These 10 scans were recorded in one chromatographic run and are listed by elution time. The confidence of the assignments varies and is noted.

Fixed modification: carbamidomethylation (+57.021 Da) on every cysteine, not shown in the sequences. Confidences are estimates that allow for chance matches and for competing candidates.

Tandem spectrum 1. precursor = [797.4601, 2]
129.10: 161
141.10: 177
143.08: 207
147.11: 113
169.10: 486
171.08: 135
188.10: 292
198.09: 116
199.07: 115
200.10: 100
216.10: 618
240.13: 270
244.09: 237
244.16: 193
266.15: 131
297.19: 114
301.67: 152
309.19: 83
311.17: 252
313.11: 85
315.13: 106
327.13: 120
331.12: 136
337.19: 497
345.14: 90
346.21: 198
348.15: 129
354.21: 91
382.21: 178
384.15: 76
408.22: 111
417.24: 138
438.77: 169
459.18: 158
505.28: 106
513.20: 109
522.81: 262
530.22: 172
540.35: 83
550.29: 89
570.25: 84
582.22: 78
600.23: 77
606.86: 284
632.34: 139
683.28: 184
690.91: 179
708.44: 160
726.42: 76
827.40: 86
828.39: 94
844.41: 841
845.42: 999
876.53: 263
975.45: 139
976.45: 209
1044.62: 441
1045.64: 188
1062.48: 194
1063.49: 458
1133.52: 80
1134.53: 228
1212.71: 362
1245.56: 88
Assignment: AAAPAPAPAPAPAPAKPK (confident, 99%)
Peak labels: internal-APAP (337.19), y11 (1044.62), y13 (1212.71), y13++ (606.86), internal-AAP (240.13), y9 (876.53), y11++ (522.81), b4 (311.17), b2 (143.08), y2 (244.16), y15++ (690.91), b5 (382.21), y9++ (438.77), y1-H2O (129.10), y7 (708.44), internal-PAP (266.15), internal-PAK (297.19), y1 (147.11), internal-PAPAPA (505.28), a5 (354.21), b7 (550.29), y5 (540.35), y16++ (726.42)

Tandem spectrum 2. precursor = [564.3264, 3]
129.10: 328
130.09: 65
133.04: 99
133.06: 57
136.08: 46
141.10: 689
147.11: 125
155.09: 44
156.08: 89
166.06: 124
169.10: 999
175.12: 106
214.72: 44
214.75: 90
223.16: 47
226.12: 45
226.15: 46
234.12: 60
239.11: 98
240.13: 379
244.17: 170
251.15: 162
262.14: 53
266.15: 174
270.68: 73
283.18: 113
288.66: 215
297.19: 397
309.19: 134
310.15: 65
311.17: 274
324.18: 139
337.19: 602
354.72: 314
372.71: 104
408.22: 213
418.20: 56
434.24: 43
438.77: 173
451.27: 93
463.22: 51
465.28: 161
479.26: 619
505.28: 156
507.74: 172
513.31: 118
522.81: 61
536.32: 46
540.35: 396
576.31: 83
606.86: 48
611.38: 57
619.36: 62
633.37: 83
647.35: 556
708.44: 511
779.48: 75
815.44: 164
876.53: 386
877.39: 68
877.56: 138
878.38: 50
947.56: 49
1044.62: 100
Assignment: PAAAPAPAPAPAPAPAKPK (confident, 99%)
Peak labels: b2 (169.10), a2 (141.10), b6 (479.26), internal-APAP (337.19), b8 (647.35), y7 (708.44), internal-PAK (297.19), y5 (540.35), y9 (876.53), b3 (240.13), y1-H2O (129.10), y7++ (354.72), b4 (311.17), b5 (408.22), internal-PAP (266.15), y9++ (438.77), y2 (244.17), b10 (815.44), internal-PAPAK (465.28), internal-PAPAPA (505.28), y1 (147.11), a4 (283.18), y11 (1044.62), a6 (451.27), b7 (576.31), y8 (779.48), y5++ (270.68), y1-NH3 (130.09), a8 (619.36), y11++ (522.81), y6 (611.38), y10 (947.56), y13++ (606.86), y2-H2O (226.15), internal-PAPAP (434.24)

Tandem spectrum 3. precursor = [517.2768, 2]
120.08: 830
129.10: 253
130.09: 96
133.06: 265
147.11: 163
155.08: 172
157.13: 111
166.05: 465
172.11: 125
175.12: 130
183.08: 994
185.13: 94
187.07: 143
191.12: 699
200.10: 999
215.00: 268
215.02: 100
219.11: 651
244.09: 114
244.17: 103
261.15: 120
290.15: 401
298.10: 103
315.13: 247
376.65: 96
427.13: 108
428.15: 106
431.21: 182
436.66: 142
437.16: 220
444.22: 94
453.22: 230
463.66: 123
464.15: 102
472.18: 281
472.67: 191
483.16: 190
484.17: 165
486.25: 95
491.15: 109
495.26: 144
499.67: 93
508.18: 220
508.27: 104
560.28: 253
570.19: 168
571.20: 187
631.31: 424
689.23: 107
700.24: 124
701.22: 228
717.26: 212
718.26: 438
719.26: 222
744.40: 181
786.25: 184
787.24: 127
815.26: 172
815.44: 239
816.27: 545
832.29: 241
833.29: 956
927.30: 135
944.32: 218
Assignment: AFALAGNQNK (confident, 99%)
Peak labels: immonium F (120.08), a2 (191.12), b2 (219.11), y6 (631.31), b3 (290.15), y1-H2O (129.10), y5 (560.28), y8 (815.44), y7 (744.40), y1 (147.11), y2 (261.15), p-H2O++ (508.27), y1-NH3 (130.09)

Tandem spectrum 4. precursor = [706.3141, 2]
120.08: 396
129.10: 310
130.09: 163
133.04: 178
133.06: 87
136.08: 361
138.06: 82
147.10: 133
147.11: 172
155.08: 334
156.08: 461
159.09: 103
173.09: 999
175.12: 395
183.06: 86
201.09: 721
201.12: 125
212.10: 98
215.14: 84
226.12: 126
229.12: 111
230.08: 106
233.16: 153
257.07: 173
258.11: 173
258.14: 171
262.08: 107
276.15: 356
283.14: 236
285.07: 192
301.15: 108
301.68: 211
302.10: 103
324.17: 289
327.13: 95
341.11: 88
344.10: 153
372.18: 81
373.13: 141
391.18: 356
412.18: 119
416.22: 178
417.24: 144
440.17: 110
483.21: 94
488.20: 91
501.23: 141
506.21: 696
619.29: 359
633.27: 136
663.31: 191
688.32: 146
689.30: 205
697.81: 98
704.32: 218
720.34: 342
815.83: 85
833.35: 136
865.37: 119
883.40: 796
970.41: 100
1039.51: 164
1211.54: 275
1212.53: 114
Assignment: AEGDGVYTLN[+0.9840]DEK (confident, 99%)
Peak labels: a2 (173.09), y7 (883.40), b2 (201.09), y4 (506.21), immonium Y (136.08), y5 (619.29), y3 (391.18), y2 (276.15), y6 (720.34), y1-H2O (129.10), y11 (1211.54), b3 (258.11), y1 (147.11), y1-NH3 (130.09), b4 (373.13), internal-LN[+0.9840]-CO (201.12), internal-LN[+0.9840] (229.12), internal-GDG (230.08), internal-EGD (302.10), p-NH3++ (697.81), y4-H2O (488.20), internal-TL (215.14)

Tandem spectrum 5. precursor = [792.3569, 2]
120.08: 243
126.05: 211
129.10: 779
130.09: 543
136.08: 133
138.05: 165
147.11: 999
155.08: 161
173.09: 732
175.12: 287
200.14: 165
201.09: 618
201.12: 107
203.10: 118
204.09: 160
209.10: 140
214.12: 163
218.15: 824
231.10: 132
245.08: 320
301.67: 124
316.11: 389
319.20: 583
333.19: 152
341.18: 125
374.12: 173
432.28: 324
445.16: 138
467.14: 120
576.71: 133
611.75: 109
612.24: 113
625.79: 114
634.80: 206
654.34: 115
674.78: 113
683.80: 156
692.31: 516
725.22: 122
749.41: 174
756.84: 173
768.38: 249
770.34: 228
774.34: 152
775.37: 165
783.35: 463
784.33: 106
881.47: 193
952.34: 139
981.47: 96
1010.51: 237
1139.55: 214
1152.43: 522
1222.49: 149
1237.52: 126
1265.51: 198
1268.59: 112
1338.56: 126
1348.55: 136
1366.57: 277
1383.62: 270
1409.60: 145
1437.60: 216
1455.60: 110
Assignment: AEDEEEINAELTAK, carrying a sodium ion in place of a proton (+21.982 Da) at an undetermined site (probable, 90%)
Peak labels: y1 (147.11), y2 (218.15), y1-H2O (129.10), a2 (173.09), b2 (201.09), y3 (319.20), y1-NH3 (130.09), b10 (1152.43), y12++ (692.31), p-H2O++ (783.35), b3 (316.11), y4 (432.28), internal-ED (245.08), b12 (1366.57), y12 (1383.62), y9 (1010.51), b13 (1437.60), y10 (1139.55), y11++ (634.80), b11 (1265.51), internal-EDE (374.12), y13++ (756.84), y2-H2O (200.14), y12-NH3++ (683.80), a13 (1409.60), b8 (952.34), b4 (445.16), b12-H2O (1348.55), a12 (1338.56), a11 (1237.52), b6 (725.22), y11-H2O++ (625.79), y11 (1268.59), y2-NH3 (201.12)

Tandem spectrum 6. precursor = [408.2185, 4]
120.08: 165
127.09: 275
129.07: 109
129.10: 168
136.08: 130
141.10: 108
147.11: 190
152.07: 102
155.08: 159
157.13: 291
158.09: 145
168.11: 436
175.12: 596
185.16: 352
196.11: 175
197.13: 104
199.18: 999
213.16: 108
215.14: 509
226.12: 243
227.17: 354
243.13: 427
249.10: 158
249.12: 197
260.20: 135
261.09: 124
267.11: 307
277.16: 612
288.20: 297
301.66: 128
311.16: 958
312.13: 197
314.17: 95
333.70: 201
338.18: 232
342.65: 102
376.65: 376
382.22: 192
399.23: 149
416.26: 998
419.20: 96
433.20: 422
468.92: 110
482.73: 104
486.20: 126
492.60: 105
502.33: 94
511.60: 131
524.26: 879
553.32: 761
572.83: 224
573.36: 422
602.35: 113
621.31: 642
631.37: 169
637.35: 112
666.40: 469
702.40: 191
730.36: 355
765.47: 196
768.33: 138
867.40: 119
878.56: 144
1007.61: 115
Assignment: PGAMEHELVLHQLR (confident, 99%)
Peak labels: y3 (416.26), y4 (553.32), y4++ (277.16), y1 (175.12), internal-EL-CO (215.14), y5 (666.40), internal-EL (243.13), b8++ (433.20), b7++ (376.65), internal-LV-CO (185.16), internal-EH (267.11), y2 (288.20), a2 (127.09), b3 (226.12), y9++ (572.83), y5++ (333.70), b6++ (312.13), y6 (765.47), y9+++ (382.22), b2 (155.08), internal-EH-H2O (249.10), y3-NH3 (399.23), y1-NH3 (158.09), y7 (878.56), y13+++ (511.60), b5 (486.20), internal-ME (261.09), y10++ (637.35), y11+++ (468.92), internal-GA (129.07), internal-LV (213.16), y12+++ (492.60), b9++ (482.73)

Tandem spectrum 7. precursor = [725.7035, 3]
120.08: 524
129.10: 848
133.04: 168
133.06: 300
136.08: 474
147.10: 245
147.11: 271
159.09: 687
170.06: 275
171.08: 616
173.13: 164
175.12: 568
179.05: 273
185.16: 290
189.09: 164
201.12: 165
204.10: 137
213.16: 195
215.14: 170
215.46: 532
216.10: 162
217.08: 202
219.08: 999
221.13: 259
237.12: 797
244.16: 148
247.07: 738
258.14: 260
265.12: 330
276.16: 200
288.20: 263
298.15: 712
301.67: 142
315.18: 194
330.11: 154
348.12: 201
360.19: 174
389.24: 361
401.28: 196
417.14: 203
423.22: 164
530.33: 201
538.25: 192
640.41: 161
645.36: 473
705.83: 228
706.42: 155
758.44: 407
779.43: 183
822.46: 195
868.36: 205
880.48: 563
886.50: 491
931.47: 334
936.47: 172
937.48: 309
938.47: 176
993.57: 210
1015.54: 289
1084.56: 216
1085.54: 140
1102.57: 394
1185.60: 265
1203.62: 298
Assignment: WKPPLDDGGSEITNYIIEK (probable, 90%)
Peak labels: y1-H2O (129.10), b2-NH3 (298.15), immonium W (159.09), y7 (880.48), immonium Y (136.08), y3 (389.24), y1 (147.11), y2-H2O (258.14), y2 (276.16), internal-PPLDD (538.25), y6 (779.43), internal-PPLD (423.22)

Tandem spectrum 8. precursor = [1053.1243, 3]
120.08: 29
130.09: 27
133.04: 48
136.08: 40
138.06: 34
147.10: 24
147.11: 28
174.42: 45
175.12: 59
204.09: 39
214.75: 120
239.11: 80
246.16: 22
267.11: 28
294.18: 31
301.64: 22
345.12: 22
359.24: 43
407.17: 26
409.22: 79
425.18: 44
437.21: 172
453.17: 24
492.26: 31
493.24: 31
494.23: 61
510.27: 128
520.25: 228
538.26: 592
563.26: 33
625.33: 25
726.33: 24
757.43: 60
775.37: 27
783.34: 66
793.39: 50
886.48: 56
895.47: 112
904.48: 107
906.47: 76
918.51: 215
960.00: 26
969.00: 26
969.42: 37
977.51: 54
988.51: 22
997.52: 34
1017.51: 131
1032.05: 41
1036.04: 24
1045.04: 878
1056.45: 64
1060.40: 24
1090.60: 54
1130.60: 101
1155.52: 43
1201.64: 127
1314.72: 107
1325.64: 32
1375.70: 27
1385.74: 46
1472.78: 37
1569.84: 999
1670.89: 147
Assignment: DSCQGDSGGPVACNGQLQGIVSWGYGCAQK selected as M+1 (likely, 65%); alternatively DSCQGDSGGPVACN[+0.9840]GQLQGIVSWGYGCAQK (unlikely, 20%)
Peak labels under the best match: y7 (783.34), y9 (1056.45), immonium C(cam) (133.04), y10 (1155.52), immonium Y (136.08), y8 (969.42), y5 (563.26), y12 (1325.64), y1 (147.11), y1-NH3 (130.09), y14-NH3++ (775.37), y6 (726.33), b11 (1060.40)

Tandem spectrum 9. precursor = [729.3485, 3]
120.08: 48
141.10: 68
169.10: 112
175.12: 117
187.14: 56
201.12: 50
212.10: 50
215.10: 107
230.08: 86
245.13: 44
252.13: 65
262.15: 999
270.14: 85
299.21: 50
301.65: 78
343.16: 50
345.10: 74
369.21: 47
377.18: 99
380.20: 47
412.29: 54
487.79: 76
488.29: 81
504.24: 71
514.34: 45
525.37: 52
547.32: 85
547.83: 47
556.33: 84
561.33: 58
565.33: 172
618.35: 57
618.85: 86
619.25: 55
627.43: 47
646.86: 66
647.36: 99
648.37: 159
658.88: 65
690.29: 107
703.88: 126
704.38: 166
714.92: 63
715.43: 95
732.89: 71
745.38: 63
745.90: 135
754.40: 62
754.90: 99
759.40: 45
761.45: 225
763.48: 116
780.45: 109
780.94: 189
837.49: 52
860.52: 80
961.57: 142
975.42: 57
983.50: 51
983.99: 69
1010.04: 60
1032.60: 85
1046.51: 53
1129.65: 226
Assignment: NDLQLQVQAEADGLADAEER selected as M+1 (unlikely, 25%); alternatively NDLQLQVQ[+0.9840]AEADGLADAEER (unlikely, 10%); alternatively NDLQLQ[+0.9840]VQAEADGLADAEER (unlikely, 10%); alternatively NDLQ[+0.9840]LQVQAEADGLADAEER (unlikely, 5%)
Peak labels under the best match: y1 (175.12), y6 (690.29), b2 (230.08), y4 (504.24), y9 (975.42), b3 (343.16)

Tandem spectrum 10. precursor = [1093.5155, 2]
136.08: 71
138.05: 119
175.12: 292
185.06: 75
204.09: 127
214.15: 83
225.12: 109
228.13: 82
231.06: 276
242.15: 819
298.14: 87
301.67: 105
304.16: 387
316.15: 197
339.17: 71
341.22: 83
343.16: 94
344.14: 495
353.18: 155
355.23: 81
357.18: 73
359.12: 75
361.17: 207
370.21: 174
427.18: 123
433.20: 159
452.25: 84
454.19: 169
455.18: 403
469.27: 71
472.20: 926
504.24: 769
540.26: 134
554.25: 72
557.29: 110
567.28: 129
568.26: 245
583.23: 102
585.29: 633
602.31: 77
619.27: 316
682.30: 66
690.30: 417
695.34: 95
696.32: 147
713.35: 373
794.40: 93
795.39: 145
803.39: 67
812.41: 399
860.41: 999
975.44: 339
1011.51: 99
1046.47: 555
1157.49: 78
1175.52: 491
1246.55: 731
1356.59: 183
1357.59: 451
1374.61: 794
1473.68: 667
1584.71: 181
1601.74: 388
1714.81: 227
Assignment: N[+0.9840]DLQLQVQAEADGLADAEER (confident, 98%)
Peak labels: y8 (860.41), b4 (472.20), internal-LQ (242.15), y13 (1374.61), y4 (504.24), y12 (1246.55), y14 (1473.68), b5 (585.29), y10 (1046.47), b3 (344.14), y11 (1175.52), y13-NH3 (1357.59), y6 (690.30), b4-NH3 (455.18), b7 (812.41), y15 (1601.74), y2 (304.16), b6 (713.35), y9 (975.44), y5 (619.27), y1 (175.12), b2 (231.06), b5-NH3 (568.26), y16 (1714.81), a3 (316.15), y13-H2O (1356.59), y15-NH3 (1584.71), internal-QLQ (370.21), b4-H2O (454.19), y3 (433.20), b6-NH3 (696.32), b7-NH3 (795.39), b5-H2O (567.28), a5 (557.29), b9 (1011.51), b6-H2O (695.34), b7-H2O (794.40), internal-LQV (341.22), internal-LQ-CO (214.15), internal-QV (228.13), internal-LQL (355.23), y11-H2O (1157.49), internal-DLQ (357.18), internal-QLQV (469.27), y7 (803.39)

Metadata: Organism: Mus musculus. The study compares the proteome of small extracellular vesicles isolated from orthotopic prostate tumours in nude mice with those from normal prostate tissue, to find metabolic changes linked to prostate cancer. Tumours came from implanted luciferase-labelled prostate cancer cells, and tissues were harvested after four weeks. sEVs isolated by ultracentrifugation with an iodixanol cushion; urea lysis, reduction and alkylation, acetone precipitation, trypsin digestion, C18 desalting; label-free LC-MS/MS on a Q Exactive HF. Recorded for this sample: material: prostate tissue small extracellular vesicles; extract: ultracentrifugation with iodixanol density cushion. Cleaved with trypsin. Run on Q Exactive HF, fragmented with HCD.